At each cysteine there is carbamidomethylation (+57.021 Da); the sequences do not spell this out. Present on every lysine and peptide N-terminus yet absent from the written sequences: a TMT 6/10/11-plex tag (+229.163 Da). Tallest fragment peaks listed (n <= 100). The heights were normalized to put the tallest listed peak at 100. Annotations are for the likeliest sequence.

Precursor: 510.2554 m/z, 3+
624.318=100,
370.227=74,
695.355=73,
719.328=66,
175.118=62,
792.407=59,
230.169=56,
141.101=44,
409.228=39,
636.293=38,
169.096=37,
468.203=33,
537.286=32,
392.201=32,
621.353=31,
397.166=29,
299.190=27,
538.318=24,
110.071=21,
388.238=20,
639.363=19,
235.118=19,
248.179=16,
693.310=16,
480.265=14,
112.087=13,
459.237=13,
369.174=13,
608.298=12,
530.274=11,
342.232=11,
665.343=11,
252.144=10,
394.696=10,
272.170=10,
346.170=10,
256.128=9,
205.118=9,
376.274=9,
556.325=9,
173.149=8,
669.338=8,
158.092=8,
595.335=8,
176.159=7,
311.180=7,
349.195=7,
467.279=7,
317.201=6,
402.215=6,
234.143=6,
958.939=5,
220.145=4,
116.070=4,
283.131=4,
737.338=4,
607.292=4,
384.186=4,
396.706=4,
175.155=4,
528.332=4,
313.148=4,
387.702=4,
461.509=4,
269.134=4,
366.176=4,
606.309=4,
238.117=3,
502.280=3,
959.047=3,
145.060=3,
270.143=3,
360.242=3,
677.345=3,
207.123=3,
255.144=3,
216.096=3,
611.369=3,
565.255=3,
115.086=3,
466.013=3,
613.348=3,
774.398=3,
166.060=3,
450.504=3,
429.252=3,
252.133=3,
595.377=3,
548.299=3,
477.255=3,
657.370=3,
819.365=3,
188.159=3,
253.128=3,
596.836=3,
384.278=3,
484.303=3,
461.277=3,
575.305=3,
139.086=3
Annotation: 175.118 (y1) | 409.228 (y3) | 205.118 (y3 2+) | 480.265 (y4) | 537.286 (y5) | 624.318 (y6) | 695.355 (y7) | 792.407 (y8) | 396.706 (y8 2+) | 397.166 (b1) | 468.203 (b2) | 565.255 (b3) | 636.293 (b4) | 737.338 (b5) | 158.092 (y1-NH3) | 392.201 (y3-NH3) | 606.309 (y6-H2O) | 607.292 (y6-NH3) | 677.345 (y7-H2O) | 774.398 (y8-H2O) | 387.702 (y8-H2O 2+) | 370.227 (b2-H3PO4) | 467.279 (b3-H3PO4) | 538.318 (b4-H3PO4) | 639.363 (b5-H3PO4) | 719.328 (b5-H2O) | 369.174 (a1) | 608.298 (a4) | 141.101 (internal AP-CO) | 145.060 (internal SG) | 169.096 (internal AP) | 207.123 (internal PH-CO) | 216.096 (internal ASG) | 235.118 (internal PH) | 238.117 (internal PAS-H2O) | 252.133 (internal PAT-H2O) | 256.128 (internal PAS) | 270.143 (internal PAT) | 313.148 (internal PASG) | 384.186 (internal PASGA) | 110.071 (imm H) | 112.087 (imm R-NH3) | 230.169 (tag ion)
Leading candidate: S[Phospho]APATPASGAPHR
Confidence: 99%
Other candidates: -
Modified residues: phosphorylation on S1
Calculated mass: 1527.7398 Da
Precursor error: +3.0 ppm
Share of listed intensity explained: 72%
Bonds covered: 11 of 12
Organism: Chlamydomonas reinhardtii
Residues the ladder does not order: P11-H12

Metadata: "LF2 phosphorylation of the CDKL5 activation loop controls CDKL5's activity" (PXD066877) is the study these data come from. The sample was taken from Chlamydomonas reinhardtii. Experimental condition: method: TMT 6-plex, Q Exactive Plus. Digestion was done with trypsin. The data were collected using HCD fragmentation.